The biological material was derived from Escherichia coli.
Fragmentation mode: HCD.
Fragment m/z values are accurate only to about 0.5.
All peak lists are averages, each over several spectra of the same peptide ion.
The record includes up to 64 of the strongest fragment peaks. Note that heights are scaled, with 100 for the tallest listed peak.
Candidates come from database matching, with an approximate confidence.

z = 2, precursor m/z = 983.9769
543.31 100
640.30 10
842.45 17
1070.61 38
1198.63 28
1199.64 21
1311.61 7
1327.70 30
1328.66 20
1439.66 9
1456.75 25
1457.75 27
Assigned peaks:
543.31: y5
842.45: y8
1070.61: y10
1198.63: y11
1327.70: y12
1456.75: y13
640.30: b6
1311.61: b12
1439.66: y13-NH3
1199.64: y11 iso1
1328.66: y12 iso1
1457.75: y13 iso1
Sequence: Q(pyro)QASLEEQNNDALSPAIR, strong
PTMs: cyclisation to pyroglutamate on Q1; From protein: Dihydrolipoyllysine-residue succinyltransferase component of 2-oxoglutarate dehydrogenase complex (sucB, P0AFG6); Residues whose order the peaks leave open: Q1-L5, D11-A12, S14-R18